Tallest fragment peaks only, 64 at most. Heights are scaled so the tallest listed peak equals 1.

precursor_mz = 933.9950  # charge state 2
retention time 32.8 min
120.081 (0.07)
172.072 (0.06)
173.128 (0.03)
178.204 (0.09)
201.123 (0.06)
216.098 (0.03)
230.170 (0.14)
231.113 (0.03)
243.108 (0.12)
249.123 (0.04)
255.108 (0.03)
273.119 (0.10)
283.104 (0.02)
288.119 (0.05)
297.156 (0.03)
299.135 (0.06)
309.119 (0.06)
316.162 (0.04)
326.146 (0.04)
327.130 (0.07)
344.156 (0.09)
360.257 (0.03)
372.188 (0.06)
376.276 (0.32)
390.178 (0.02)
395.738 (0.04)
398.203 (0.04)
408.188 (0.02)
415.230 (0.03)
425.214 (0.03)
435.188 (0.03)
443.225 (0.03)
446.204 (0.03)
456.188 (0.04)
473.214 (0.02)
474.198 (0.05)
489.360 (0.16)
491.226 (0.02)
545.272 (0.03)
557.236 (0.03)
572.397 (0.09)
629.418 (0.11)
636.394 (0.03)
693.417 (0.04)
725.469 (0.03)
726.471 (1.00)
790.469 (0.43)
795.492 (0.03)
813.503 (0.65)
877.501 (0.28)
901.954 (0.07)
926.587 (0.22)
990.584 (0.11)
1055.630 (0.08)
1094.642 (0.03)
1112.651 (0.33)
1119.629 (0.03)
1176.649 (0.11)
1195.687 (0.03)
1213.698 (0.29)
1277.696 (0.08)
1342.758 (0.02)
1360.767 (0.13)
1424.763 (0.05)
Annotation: y5-CH4SO 726.471, y6-CH4SO 813.503, y5 790.469, y9-CH4SO 1112.651, y1 376.276, y10-CH4SO 1213.698, y6 877.501, y7-CH4SO 926.587, y2 489.360, cleaved tag 230.170, y11-CH4SO 1360.767, int NGA 243.108, y4-CH4SO 629.418, y9 1176.649, y7 990.584, int TNG 273.119, int TNGA 344.156, y3-CH4SO 572.397, y10 1277.696, y8-CH4SO 1055.630, immonium F 120.081, b4 372.188, b2 201.123, int TGE 288.119, y11 1424.763, y4 693.417, int FTGE 435.188, y8 1119.629, b5 443.225, int TNG-H2O 255.108, b3-H2O 297.156, y3 636.394, a5 415.230, a2 173.128, b5-H2O 425.214, int NGAF 390.178
Interpretation: VTNGAFTGEISPGM(+15.99)IK(+229.16)
Certainty: firm, 99%
Could also be: none close
Modified residues: oxidation on M14 and a TMT 6/10/11-plex tag on K16 | Elemental formula: C79[13C]4H136N19[15N]O26S | Precursor mass error: -0.3 ppm | Intensity explained: 83% | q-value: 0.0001 | Source protein: Triosephosphate isomerase (Tpi1, P17751) | Residues: 70-85 | Organism: Mus musculus

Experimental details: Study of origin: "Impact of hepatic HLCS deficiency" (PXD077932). Material from Mus musculus was analysed. Recorded for this sample: run type: fraction series; material: liver; genotype: Hlcs floxed; time: 24 h fasted; tmt mix: eGFP-injected control and iCre-injected Hlcs liver knockout; fraction: 1. Protease for the digest: trypsin. MS/MS on Orbitrap Fusion Lumos, fragmentation by HCD.